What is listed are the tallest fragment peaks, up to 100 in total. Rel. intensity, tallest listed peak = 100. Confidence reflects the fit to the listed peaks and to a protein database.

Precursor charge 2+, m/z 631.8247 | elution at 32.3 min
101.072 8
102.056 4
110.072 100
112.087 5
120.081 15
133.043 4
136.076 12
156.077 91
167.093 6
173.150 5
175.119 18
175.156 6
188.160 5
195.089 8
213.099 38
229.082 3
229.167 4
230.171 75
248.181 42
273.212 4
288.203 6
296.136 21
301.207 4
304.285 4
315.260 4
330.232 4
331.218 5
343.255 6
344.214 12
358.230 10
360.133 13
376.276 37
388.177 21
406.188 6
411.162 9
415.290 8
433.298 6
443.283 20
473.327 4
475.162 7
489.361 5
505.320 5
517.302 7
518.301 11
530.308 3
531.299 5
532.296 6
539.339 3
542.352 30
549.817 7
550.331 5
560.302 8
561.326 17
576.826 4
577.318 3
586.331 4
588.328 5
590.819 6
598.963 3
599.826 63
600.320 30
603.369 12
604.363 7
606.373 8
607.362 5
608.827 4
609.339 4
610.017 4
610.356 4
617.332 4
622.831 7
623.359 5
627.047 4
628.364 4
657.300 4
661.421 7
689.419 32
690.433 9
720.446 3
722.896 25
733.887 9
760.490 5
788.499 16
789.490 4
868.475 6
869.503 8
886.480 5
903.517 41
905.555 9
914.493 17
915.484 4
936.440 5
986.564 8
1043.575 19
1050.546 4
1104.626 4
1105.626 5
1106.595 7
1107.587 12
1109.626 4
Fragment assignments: {"110.072": "imm H", "120.081": "imm F", "156.077": "y1+", "195.089": "y2-H2O+", "213.099": "y2+", "229.082": "y4-H2O++", "230.171": "tag ion", "296.136": "y3-CH4SO+", "344.214": "b1+", "360.133": "y3+", "411.162": "y4-CH4SO+", "415.290": "a2+", "443.283": "b2+", "475.162": "y4+", "542.352": "b3+", "599.826": "prec-CH4SO++", "657.300": "y6-CH4SO+", "661.421": "a4+", "689.419": "b4+", "903.517": "b6+", "1043.575": "b8-CH4SO+", "1050.546": "b7+"}
Ranking:
1. [TMT6plex]-NVVFVDM[Oxidation]GH | almost certain
Formula: C53[13C]4H88N13[15N]O16S
Calculated monoisotopic mass: 1261.6328 Da
Precursor mass error: +1.6 ppm
Bond coverage: 8 of 8
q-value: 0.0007
Protein match: Heat shock 70 kDa protein 4 (Hspa4, O88600)
Precursor neutral mass: 1261.635 Da
Order not shown by the fragments: none

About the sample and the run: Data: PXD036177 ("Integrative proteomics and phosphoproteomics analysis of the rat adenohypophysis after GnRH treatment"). The sample was sourced from Rattus norvegicus. Experimental condition: material: adenohypophysis; multiplexed conditions: negative control and GnRH (gonadorelin) treated. Protease for the digest: trypsin. Instrument used: Q Exactive HF. Fragmentation used: HCD.